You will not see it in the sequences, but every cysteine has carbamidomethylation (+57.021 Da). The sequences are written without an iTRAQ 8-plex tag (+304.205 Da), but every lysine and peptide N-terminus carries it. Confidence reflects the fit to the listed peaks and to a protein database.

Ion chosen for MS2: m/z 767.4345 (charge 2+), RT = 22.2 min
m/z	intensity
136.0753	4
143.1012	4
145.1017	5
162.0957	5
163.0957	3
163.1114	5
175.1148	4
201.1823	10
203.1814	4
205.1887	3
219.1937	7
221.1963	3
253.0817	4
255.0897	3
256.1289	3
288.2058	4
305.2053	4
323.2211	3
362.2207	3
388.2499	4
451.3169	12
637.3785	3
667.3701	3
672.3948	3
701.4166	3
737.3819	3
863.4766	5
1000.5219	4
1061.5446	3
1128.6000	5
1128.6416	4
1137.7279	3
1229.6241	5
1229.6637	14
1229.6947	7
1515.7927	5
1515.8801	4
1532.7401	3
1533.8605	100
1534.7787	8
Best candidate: TSQLEHVFIR (probable)
Precursor mass error: -4.8 ppm
Bond coverage: 4 of 9
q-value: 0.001
Precursor neutral mass: 1532.854 Da
Residues the ladder does not order: S2-E5, V7-F8, I9-R10
Marked peaks: 288.2058 is y(2), 863.4766 is b(5), 1000.5219 is b(6), 1128.6000 is y(9), 1229.6637 is b(8)-17, 1533.8605 is precursor

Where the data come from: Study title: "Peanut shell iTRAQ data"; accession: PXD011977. In terms of species, the sample is from Arachis hypogaea. Experimental condition: run type: fraction series; material: shell; extract: high-pH reversed-phase peptide fraction; itraq channels: mixed treatment conditions. Peptides were produced with trypsin as the protease. Spectrometer: TripleTOF 5600.